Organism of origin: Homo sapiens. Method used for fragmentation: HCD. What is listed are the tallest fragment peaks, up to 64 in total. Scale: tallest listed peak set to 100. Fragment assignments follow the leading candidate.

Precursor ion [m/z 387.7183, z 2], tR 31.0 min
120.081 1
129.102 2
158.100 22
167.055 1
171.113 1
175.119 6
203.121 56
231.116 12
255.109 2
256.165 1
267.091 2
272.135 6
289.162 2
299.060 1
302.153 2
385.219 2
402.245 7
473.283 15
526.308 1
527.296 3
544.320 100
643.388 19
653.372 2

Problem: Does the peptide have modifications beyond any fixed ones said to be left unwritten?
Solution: No, none.

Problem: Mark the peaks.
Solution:
- 175.12: y1
- 289.16: y2
- 402.25: y3
- 473.28: y4
- 544.32: y5
- 643.39: y6
- 231.12: b2
- 302.15: b3
- 272.14: y2-NH3
- 385.22: y3-NH3
- 527.30: y5-NH3
- 203.12: a2
- 171.11: VA internal
- 256.17: AAI internal

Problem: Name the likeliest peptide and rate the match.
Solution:
* MVAAINR | confident, 99%